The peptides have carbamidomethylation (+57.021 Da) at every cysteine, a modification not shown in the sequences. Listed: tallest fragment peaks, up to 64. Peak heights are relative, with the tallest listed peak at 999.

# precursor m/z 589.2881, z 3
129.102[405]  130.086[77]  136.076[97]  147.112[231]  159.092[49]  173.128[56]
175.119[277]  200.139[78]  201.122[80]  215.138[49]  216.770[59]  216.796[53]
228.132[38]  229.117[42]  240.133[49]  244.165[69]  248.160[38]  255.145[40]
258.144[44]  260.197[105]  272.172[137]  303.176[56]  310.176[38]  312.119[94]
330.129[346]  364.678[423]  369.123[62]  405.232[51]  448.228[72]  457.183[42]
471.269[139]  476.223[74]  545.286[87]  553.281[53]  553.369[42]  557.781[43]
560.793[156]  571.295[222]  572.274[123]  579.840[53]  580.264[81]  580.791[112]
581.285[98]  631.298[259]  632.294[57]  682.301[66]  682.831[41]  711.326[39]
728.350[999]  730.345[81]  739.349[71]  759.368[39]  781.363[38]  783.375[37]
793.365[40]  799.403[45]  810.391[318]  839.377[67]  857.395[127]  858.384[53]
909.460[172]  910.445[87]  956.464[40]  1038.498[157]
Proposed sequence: KPGPGMNGAVEPCAQPR
ID confidence: 0.99
Mods: only the fixed ones
Formula: C73H120N24O23S2
Precursor error: +1.4 ppm
Bonds covered: 8 of 16
Source protein: Na(+)/H(+) exchange regulatory cofactor NHE-RF3 (Pdzk1, Q9JIL4)
Position in protein: 118-134
Protein's organism: Mus musculus
Observed mass: 1764.842 Da
Residues the ladder does not order: K1-G8, A14-Q15
Assignments: 175.119 is y1; 272.172 is y2; 471.269 is y4; 631.298 is y5; 728.350 is y6; 364.678 is y6^2+; 857.395 is y7; 956.464 is y8; 739.349 is b8; 810.391 is b9; 909.460 is b10; 1038.498 is b11; 255.145 is y2-NH3; 711.326 is y6-NH3; 839.377 is y7-H2O; 793.365 is b9-NH3; 201.122 is internal-VE-CO; 228.132 is internal-GAV; 229.117 is internal-VE; 457.183 is internal-PCAQ

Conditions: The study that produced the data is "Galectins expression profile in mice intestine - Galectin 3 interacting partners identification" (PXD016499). The specimen is from Mus musculus. Digestion of the proteins employed trypsin. The fragmentation method was HCD.